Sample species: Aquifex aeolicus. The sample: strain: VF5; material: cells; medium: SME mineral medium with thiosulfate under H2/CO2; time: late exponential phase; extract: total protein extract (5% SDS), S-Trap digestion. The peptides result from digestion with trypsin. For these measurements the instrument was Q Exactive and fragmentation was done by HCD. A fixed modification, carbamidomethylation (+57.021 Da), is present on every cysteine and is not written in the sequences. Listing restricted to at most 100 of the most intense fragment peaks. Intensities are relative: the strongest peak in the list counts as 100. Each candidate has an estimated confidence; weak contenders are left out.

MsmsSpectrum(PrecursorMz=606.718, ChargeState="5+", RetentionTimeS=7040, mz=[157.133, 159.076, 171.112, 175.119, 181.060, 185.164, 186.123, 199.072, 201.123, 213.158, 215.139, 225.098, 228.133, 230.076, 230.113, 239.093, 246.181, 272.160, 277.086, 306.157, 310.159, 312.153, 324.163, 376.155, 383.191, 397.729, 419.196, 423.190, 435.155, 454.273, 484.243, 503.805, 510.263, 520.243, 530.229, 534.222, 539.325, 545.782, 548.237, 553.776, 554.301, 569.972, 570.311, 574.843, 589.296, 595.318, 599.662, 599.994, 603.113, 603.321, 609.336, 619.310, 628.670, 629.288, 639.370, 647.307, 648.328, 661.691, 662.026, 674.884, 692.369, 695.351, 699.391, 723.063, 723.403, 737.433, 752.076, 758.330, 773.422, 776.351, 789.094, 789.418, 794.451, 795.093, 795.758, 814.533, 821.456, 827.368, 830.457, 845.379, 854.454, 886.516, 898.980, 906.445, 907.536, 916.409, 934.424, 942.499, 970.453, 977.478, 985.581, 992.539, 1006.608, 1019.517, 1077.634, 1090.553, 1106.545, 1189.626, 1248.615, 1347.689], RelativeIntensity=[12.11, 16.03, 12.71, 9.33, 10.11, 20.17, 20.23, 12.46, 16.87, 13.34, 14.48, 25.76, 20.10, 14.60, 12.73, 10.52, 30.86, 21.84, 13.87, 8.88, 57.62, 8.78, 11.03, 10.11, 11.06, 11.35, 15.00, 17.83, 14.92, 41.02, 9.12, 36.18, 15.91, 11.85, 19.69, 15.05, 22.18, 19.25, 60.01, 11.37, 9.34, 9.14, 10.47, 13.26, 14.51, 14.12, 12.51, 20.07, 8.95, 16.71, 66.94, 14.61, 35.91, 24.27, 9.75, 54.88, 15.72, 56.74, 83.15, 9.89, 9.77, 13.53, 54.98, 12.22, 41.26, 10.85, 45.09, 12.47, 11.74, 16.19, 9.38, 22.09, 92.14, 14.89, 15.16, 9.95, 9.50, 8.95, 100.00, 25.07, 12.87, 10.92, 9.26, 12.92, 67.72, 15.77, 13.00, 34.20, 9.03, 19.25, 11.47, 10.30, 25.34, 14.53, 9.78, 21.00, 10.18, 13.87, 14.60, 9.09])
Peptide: IGTM(ox)EVESALVSHPDVAEAAVIGKPHEVK - very high
Matched intensity: 69% | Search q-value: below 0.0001 | Source protein: Acetyl-coenzyme A synthetase c-terminal (acs', O67871) | Protein positions: 31-59 | Species: Aquifex aeolicus | Residues the ladder does not order: I1-G2, P14-V16, P25-E27, V28-K29
Peak assignments:
246.18: y2
609.34: y5
737.43: y6
794.45: y7
397.73: y7^2
907.54: y8
454.27: y8^2
1006.61: y9
503.81: y9^2
1077.63: y10
539.33: y10^2
574.84: y11^2
639.37: y12^2
674.88: y13^2
830.46: y16^2
898.98: y17^2
599.66: y17^3
942.50: y18^2
628.67: y18^3
661.69: y19^3
699.39: y20^3
723.06: y21^3
752.08: y22^3
795.09: y23^3
171.11: b2
272.16: b3
419.20: b4
548.24: b5
647.31: b6
776.35: b7
934.42: b9
773.42: y15-NH3^2
821.46: y16-H2O^2
484.24: b5-CH4SO
530.23: b5-H2O
629.29: b6-H2O
758.33: b7-H2O
845.38: b8-H2O
916.41: b9-H2O
520.24: a5
619.31: a6
603.11: p-H2O^5
603.32: p-NH3^5
159.08: internal GT
185.16: internal LV-CO
186.12: internal GK
213.16: internal LV
225.10: internal SH
277.09: internal M(ox)E
312.15: internal PDV
376.16: internal M(ox)EV
383.19: internal PDVA
435.16: internal GTM(ox)E
599.99: y17^3 13C
662.03: y19^3 13C